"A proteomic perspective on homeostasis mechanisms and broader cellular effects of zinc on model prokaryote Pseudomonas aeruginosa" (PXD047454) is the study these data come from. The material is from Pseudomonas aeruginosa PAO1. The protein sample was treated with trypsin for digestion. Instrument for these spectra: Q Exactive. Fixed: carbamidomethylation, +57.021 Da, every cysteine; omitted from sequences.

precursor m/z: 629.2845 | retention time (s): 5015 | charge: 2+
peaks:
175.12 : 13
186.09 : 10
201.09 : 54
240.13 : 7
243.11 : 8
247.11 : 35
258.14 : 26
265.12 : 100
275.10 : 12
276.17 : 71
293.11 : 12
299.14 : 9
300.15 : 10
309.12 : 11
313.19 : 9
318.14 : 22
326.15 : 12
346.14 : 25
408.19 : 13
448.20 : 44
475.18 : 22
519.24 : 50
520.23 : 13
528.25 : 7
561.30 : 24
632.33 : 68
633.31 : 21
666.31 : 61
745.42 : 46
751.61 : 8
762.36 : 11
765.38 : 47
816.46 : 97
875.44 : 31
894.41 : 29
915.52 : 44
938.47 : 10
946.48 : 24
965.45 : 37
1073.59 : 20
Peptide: EYAEVFAGDEK [very high, 99%]
Modifications: none
Error: -1.3 ppm
Backbone bonds with an ion: 6 of 10
From protein: Aconitate hydratase A (acnA, Q9I3F5)
Protein positions: 628-638
Observed mass: 1256.554 Da
Residues the ladder does not order: E1-Y2, G8-K11
Fragment annotation: 265.12: a2, 666.31: y6, 519.24: y5, 765.38: y7, 448.20: y4, 965.45: y9, 894.41: y8, 258.14: y2-H2O, 346.14: b3-H2O, 475.18: b4-H2O, 275.10: b2-H2O, 293.11: b2, 300.15: internal-AEV
Likely co-fragmented peptide: ANGTVAIAGIDTR, 2+, precursor 629.84. Ions: 175.12: y1, 186.09: b2, 243.11: b3, 276.17: y2, 561.30: y5, 632.33: y6, 745.42: y7, 816.46: y8, 915.52: y9, 1073.59: y11